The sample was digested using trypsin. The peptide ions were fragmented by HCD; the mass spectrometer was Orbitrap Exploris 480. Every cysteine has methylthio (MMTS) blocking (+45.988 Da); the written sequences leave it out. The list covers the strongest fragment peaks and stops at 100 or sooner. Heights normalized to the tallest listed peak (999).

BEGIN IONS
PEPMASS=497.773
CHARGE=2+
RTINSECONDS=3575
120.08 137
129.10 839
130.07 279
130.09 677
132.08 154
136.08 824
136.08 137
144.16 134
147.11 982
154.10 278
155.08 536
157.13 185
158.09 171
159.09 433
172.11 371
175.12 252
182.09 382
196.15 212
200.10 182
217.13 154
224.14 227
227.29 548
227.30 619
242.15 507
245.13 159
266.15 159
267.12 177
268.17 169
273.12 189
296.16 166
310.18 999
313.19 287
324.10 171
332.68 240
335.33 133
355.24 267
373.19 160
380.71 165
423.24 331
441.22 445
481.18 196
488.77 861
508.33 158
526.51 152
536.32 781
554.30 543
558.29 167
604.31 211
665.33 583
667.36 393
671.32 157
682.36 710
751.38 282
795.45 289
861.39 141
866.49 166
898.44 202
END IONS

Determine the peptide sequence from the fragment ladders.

Precursor at m/z 497.773 and 2+, hence neutral mass 993.531 Da.

Stepping through the y ions from the C-terminus, beginning from water plus a proton (19.018):
y1 147.11: +128.09 = K
y2 310.18: +163.07 = Y
y3 441.22: +131.04 = M
y4 554.30: +113.08 = L/I
y5 682.36: +128.06 = Q
y6 795.45: +113.09 = L/I
y7 866.49: +71.04 = A
Intact peptide (MH+) less the final y ion: 128.05 = Q

b series read N-terminus first; origin at a proton (1.007):
b2 200.10: +199.09 = a gap consistent with A + Q
b3 313.19: +113.09 = L/I

Peptide match QAIQLMYK; calc. mass 993.532 Da. These steps cannot tell L from I.

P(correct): 99%
Ion assignments:
- y2, 310.18
- y1, 147.11
- parent-H2O²⁺, 488.77
- y1-H2O, 129.10
- immonium Y, 136.08
- b5-H2O, 536.32
- y5, 682.36
- y1-NH3, 130.09
- y5-NH3, 665.33
- y4, 554.30
- internal-IQ, 242.15
- y3, 441.22
- b6-H2O, 667.36
- b2-H2O, 182.09
- a2, 172.11
- b4-H2O, 423.24
- y6, 795.45
- b3, 313.19
- internal-IQL, 355.24
- b2, 200.10
- y7, 866.49
- b3-NH3, 296.16
- internal-QLM, 373.19
- internal-LM, 245.13